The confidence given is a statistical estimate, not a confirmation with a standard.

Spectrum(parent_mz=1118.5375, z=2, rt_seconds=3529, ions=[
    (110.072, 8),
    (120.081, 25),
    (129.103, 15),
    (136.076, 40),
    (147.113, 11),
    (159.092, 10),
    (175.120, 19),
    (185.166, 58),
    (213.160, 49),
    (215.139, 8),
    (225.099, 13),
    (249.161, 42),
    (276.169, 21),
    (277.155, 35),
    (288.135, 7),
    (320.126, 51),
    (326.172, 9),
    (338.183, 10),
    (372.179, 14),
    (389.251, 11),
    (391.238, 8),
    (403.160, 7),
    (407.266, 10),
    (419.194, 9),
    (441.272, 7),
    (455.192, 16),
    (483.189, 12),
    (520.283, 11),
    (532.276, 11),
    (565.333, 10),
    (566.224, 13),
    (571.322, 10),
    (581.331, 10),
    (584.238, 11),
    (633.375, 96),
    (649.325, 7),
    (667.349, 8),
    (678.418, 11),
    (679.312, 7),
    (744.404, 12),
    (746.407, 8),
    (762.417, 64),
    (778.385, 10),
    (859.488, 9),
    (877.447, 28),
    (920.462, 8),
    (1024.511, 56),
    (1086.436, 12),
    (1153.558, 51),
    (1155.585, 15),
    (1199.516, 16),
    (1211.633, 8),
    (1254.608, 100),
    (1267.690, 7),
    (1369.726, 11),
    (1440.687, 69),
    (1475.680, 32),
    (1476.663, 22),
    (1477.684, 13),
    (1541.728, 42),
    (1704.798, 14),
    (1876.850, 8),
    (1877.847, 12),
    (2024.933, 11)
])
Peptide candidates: {"IVFGDYTWTEFDEPFLTR": "near certain, 99%"}
Calculated mass: 2235.0524 Da | Share of listed intensity explained: 66% | Organism: Homo sapiens | Residues whose order the peaks leave open: I1-V2, G4-D5, P14-F15
What each peak is: 175.12: y1 | 276.17: y2 | 389.25: y3 | 633.38: y5 | 762.42: y6 | 877.45: y7 | 1024.51: y8 | 1153.56: y9 | 1254.61: y10 | 1440.69: y11 | 1541.73: y12 | 1704.80: y13 | 1876.85: y15 | 213.16: b2 | 532.28: b5 | 744.40: y6-18 | 778.39: b7-18 | 185.17: a2 | 215.14: internal LT | 288.14: internal TW | 320.13: internal FGD | 419.19: internal VFGD | 483.19: internal FGDY | 566.22: internal DYTW | 120.08: imm(F) | 136.08: imm(Y) | 159.09: imm(W) | 1877.85: y15 M+1

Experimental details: In terms of species, the sample is from Homo sapiens. For these spectra the fragmentation method was HCD.